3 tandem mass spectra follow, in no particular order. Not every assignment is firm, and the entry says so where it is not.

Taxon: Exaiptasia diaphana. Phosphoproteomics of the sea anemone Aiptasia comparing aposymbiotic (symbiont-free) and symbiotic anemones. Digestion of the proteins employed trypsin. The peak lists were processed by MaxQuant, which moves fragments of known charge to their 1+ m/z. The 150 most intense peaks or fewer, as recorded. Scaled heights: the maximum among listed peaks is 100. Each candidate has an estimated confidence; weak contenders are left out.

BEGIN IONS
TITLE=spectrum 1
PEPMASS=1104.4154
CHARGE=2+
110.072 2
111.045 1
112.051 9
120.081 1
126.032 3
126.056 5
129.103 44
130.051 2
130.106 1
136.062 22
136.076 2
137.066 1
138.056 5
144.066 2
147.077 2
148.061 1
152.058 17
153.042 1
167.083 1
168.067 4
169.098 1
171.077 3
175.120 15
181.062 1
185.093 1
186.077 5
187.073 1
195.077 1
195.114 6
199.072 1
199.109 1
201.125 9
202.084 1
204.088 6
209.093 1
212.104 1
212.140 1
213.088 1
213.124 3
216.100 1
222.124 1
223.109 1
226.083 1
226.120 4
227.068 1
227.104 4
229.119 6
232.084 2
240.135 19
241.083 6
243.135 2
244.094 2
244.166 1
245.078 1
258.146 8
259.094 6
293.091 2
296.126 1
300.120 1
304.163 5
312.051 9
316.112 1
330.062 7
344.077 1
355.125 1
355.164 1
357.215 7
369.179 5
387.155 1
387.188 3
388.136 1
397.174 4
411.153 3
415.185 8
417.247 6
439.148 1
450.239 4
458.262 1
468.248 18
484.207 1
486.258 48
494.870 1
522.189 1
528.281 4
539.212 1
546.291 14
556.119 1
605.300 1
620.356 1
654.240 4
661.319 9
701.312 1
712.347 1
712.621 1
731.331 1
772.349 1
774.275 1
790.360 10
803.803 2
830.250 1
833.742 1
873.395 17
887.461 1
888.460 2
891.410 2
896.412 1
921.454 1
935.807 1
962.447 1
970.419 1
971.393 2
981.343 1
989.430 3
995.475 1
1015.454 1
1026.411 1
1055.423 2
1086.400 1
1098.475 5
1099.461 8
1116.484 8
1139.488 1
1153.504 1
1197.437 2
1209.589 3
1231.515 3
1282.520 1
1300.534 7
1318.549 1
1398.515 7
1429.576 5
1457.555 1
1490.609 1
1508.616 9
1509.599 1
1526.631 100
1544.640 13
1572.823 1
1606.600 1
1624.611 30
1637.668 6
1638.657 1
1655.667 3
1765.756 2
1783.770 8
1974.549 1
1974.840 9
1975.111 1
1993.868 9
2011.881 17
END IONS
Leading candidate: VEKEPES(+79.97)DQDT(+79.97)EDELER
Reliability: 99%
Precursor mass error: -1.3 ppm
Species: Exaiptasia diaphana
Precursor neutral mass: 2206.816 Da
Assigned peaks:
y1 +R: 175.120
y2 +E: 304.163
y3 +L: 417.247
y4 +E: 546.291
y5 +D: 661.319
y6 +E: 790.360
y8 +DT(+79.97): 1086.400
b2 +VE: 229.119
b3 +K: 357.215
b4 +E: 486.258
b6 +PE: 712.347
y4-H2O: 528.281
y6-H2O: 772.349
y7-H3PO4: 873.395
y9-H3PO4: 1116.484
y9-NH3: 1197.437
y10-H3PO4: 1231.515
y11-H3PO4: 1398.515
y13-H3PO4: 1624.611
b4-H2O: 468.248
b8-H3PO4: 896.412
b10-H3PO4: 1139.488
a2: 201.125
a4: 458.262
int EKE-H2O: 369.179
int EKE: 387.188

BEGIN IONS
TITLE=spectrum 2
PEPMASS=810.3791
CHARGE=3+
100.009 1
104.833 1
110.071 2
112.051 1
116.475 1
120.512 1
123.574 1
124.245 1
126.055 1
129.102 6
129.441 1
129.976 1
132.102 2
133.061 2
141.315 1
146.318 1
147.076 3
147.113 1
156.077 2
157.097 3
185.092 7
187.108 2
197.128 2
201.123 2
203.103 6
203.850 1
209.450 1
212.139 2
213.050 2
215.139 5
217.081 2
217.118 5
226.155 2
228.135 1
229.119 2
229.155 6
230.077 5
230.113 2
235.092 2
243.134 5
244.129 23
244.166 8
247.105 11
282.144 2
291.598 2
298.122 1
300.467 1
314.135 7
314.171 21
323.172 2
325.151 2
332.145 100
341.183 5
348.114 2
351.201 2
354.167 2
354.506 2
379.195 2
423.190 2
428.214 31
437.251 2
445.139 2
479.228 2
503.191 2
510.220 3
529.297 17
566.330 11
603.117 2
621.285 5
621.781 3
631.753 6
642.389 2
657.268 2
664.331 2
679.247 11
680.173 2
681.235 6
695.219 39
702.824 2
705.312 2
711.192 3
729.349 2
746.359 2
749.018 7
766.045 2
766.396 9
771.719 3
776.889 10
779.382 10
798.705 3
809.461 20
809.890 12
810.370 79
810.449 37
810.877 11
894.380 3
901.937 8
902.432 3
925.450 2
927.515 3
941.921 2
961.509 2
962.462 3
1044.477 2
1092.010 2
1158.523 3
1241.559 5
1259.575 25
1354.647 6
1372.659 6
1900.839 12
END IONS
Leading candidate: SPSGRPQS(+79.97)PGGYNHDGLLPPSTK
Reliability: 70%
Other candidates: S(+79.97)PSGRPQSPGGYNHDGLLPPSTK, 10%; SPS(+79.97)GRPQSPGGYNHDGLLPPSTK, 10%
Species: Exaiptasia diaphana
Precursor neutral mass: 2428.115 Da
Assigned peaks, assuming the first:
y1 +K: 147.113
y5: 529.297
y6 +L: 642.389
y9 +DGL: 927.515
y15^2+: 776.889
y21^3+: 749.018
b2 +SP: 185.092
b17^2+: 894.380
b18 +L: 1900.839
y1-H2O: 129.102
b8-H3PO4: 779.382
b14-H3PO4^2+: 702.824
b18-H3PO4^2+: 901.937
b18-H2O^2+: 941.921
a2: 157.097
a3: 244.129
Imm-H: 110.071
b18-H3PO4^2+ iso1: 902.432

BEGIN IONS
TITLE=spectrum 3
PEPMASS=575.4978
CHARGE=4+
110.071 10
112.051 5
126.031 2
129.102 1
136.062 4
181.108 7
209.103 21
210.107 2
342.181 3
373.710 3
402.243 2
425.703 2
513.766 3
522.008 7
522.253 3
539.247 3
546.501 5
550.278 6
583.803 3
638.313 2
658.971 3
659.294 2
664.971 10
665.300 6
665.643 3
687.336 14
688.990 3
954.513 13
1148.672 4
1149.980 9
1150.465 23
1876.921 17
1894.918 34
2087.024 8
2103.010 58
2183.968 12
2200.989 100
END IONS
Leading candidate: HAPPFHYS(+79.97)SAPNS(+79.97)TDKLNR
Reliability: 45%
Other candidates: HAPPFHYSS(+79.97)APNS(+79.97)TDKLNR, 40%
Precursor neutral mass: 2297.962 Da
Assigned peaks, assuming the first:
y3 +LNR: 402.243
y6^2+ +TDK: 373.710
b2 +HA: 209.103
b5 +PPF: 550.278
b6 +H: 687.336
b7^2+ +Y: 425.703
y9-H3PO4^2+: 513.766
b10-H3PO4^2+: 539.247
a2: 181.108
p^2+: 1149.980
Imm-H: 110.071
b2 iso1: 210.107